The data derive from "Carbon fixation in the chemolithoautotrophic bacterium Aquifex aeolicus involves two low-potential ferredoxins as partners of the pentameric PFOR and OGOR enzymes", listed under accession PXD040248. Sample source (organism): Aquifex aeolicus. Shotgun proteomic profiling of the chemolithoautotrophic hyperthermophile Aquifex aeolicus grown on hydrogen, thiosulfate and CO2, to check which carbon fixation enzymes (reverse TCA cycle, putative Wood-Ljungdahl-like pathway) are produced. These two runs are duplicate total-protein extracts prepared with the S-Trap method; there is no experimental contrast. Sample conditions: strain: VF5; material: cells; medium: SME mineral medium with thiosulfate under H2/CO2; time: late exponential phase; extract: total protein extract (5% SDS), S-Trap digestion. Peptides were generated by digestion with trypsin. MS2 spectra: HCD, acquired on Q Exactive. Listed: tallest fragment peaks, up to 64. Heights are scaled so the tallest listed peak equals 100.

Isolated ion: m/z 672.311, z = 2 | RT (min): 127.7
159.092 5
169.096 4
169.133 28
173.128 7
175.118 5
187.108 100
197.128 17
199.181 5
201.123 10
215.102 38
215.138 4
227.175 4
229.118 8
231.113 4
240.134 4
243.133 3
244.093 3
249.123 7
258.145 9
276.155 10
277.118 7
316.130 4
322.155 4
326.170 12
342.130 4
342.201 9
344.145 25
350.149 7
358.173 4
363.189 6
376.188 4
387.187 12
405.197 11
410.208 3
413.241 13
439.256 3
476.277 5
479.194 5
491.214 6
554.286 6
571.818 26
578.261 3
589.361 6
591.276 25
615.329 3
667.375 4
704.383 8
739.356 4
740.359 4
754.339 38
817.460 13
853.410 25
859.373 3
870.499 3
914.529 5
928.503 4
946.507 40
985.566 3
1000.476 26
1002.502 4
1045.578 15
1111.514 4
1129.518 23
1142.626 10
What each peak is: 276.155 (y2 +EK), 405.197 (y3 +E), 591.276 (y4 +W), 754.339 (y5 +Y), 853.410 (y6 +V), 1000.476 (y7 +F), 1129.518 (y8 +E), 215.102 (b2 +DV), 344.145 (b3 +E), 491.214 (b4 +F), 258.145 (y2-18), 387.187 (y3-18), 1111.514 (y8-18), 187.108 (a2), 201.123 (internal-VE-28), 229.118 (internal-VE), 249.123 (internal-EF-28), 277.118 (internal-EF), 316.130 (internal-WE), 322.155 (internal-YW-28), 350.149 (internal-YW), 358.173 (internal-VEF-18), 376.188 (internal-VEF), 410.208 (internal-FVY), 479.194 (internal-YWE), 578.261 (internal-VYWE), 159.092 (Imm-W)
Potential peptides:
#1 DVEFVYWEEK (firm)
PTMs: none
Molecular formula: C64H86N12O20
Intensity explained: 59%
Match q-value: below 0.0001
Observed mass: 1342.607 Da
Residues whose order the peaks leave open: D1-V2, E9-K10